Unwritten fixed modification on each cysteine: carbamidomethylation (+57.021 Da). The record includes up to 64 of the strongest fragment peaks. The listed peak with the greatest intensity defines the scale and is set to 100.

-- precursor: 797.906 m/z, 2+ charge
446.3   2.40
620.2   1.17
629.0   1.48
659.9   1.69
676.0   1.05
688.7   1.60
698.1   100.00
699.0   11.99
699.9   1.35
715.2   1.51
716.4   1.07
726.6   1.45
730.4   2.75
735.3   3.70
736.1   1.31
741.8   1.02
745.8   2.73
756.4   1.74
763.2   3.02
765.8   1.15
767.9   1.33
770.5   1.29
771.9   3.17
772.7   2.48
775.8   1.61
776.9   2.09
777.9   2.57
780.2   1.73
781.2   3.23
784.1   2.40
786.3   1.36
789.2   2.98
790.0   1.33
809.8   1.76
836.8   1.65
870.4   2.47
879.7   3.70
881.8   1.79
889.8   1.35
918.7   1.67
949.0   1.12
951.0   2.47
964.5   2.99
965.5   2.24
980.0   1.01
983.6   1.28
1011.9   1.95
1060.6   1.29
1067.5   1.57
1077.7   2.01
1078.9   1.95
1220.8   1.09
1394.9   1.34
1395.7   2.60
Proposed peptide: SIPGYLSFFHAAER - 0.90
Modifications: none; Explained intensity: 53%; Bond coverage: 5 of 13; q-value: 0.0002; Taxon: Eubacterium limosum; Measured neutral mass: 1593.797 Da; Order taken from the database: S1-I2, P3-Y5, S7-F8, F9-H10, A11-R14
Explained peaks: [(698.1, "y12++"), (964.5, "y8"), (730.4, "y6"), (446.3, "y4"), (965.5, "y8 isotope"), (1077.7, "y9")]

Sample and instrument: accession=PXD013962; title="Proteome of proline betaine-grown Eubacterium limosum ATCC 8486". The sample analysed here came from Eubacterium limosum. Experimental condition: strain: ATCC 8486; material: cells; medium: defined medium with 50 mM proline betaine; treatment: growth substrate proline betaine. The sample was digested using trypsin. Acquisition was done on Orbitrap Fusion. MS2 resolution: low (0.5 m/z tolerance).